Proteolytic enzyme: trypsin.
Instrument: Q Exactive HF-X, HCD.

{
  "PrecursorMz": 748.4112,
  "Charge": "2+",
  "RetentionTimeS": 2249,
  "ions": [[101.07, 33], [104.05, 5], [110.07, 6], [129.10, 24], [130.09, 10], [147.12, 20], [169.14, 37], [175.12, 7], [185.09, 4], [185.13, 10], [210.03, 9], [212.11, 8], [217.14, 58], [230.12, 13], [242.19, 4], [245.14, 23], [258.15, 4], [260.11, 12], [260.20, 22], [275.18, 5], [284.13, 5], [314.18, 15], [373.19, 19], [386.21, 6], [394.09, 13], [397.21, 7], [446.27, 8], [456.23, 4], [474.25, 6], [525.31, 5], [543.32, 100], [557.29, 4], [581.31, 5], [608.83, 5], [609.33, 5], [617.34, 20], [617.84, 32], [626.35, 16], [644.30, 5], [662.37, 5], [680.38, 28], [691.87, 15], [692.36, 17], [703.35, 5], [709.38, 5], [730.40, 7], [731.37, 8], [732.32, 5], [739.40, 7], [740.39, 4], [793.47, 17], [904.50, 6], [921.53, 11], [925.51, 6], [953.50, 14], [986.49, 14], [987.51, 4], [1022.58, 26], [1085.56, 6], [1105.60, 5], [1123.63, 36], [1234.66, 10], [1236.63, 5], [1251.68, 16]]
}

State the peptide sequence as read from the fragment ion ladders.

Since the precursor at m/z 748.4112 has charge 2+, its neutral mass is 1494.808 Da.

y ladder (C-terminus first), start = water + proton (19.018):
y1 147.12: +128.10 = K
y2 260.20: +113.08 = L/I
y 446.27: +186.07 = possibly W, or A + D, or E + G
y 543.32: +97.05 = P
y 680.38: +137.06 = H
y 793.47: +113.09 = L/I
y 921.53: +128.06 = Q
y 1022.58: +101.05 = T
y 1123.63: +101.05 = T
y 1251.68: +128.05 = Q
From the last y ion to the whole peptide (MH+): 244.14 = possibly F + P, or L/I + M

We read the b series from the N-terminus, starting from a proton (1.007):
b2 245.14: +244.13 = possibly F + P, or L/I + M
b3 373.19: +128.05 = Q
b4 474.25: +101.06 = T
b6 703.35: +229.10 = possibly Q + T
b8 953.50: +250.15 = possibly H + L/I
b 1236.63: +283.13 = possibly P + W
Last b ion to whole peptide (MH+, less water): 241.17 = possibly K + L/I

Together the steps give <244.13>QTTQLHP<186.07>LK, with each open stretch written as its mass. I and L are not distinguished.

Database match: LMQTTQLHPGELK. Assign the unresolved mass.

244.13 Da is LM, whose residues add up to 244.125.
186.07 Da is GE, whose residues add up to 186.064.
Calculated mass 1494.786 Da; observed 1494.808 Da.

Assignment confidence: high, 99%
Annotated peaks: 101.07: Q immonium | 104.05: M immonium | 110.07: H immonium | 129.10: y_1-H2O | 130.09: y_1-NH3 | 147.12: y_1 | 212.11: internal QT-H2O | 217.14: a_2 | 230.12: internal QT | 242.19: y_2-H2O | 245.14: b_2 | 260.11: internal MQ | 260.20: y_2 | 284.13: internal PGE | 373.19: b_3 | 397.21: internal PGEL | 446.27: y_4 | 456.23: b_4-H2O | 474.25: b_4 | 525.31: y_5-H2O | 543.32: y_5 | 557.29: b_5-H2O | 617.34: y_11-H2O²⁺ | 617.84: y_11-NH3²⁺ | 626.35: y_11²⁺ | 662.37: y_6-H2O | 680.38: y_6 | 691.87: y_12²⁺ | 703.35: b_6 | 739.40: p-H2O²⁺ | 793.47: y_7 | 904.50: y_8-NH3 | 921.53: y_8 | 953.50: b_8 | 1022.58: y_9 | 1123.63: y_10 | 1234.66: y_11-NH3 | 1236.63: b_11 | 1251.68: y_11